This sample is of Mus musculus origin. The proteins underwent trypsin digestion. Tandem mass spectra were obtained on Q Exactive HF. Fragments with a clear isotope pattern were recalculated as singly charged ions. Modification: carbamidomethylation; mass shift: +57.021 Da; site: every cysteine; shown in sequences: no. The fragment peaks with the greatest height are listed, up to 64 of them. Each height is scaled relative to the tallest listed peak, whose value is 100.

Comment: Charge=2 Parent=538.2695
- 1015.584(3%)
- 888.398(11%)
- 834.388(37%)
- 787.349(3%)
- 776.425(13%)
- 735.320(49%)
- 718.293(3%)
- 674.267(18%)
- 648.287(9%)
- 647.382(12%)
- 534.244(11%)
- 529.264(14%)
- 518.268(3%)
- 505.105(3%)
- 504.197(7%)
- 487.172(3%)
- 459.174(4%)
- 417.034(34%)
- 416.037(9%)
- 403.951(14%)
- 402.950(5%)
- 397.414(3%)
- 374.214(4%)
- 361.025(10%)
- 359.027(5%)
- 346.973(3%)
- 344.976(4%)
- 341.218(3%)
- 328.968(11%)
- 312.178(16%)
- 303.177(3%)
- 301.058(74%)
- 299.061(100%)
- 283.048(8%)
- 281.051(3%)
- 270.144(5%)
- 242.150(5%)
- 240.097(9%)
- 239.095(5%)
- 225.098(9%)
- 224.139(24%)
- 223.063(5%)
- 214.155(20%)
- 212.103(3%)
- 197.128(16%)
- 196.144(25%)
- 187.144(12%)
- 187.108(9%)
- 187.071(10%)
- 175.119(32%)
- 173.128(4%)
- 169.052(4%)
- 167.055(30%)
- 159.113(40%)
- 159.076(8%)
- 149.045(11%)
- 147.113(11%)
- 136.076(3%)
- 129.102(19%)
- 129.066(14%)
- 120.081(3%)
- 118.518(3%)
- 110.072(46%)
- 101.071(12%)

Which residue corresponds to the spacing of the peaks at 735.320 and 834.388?
The two peaks differ by 99.068; this matches valine (V), residue mass 99.068.

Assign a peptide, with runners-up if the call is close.
QLVSNCAQR 99%

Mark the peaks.
735.32 (y6), 834.39 (y7), 175.12 (y1), 224.14 (b2-H2O), 214.16 (a2), 529.26 (p-H2O(2+)), 101.07 (a1), 534.24 (y4), 648.29 (y5), 242.15 (b2), 374.21 (y3), 718.29 (y6-NH3), 303.18 (y2), 341.22 (b3)

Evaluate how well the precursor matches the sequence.
The calculated m/z is 538.2693, so the error is +0.4 ppm.

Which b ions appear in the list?
b2 and b3.

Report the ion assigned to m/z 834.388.
m/z 834.388 represents y7, namely the last 7 residues (VSNCAQR), charge 1+.

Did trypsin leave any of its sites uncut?
None present.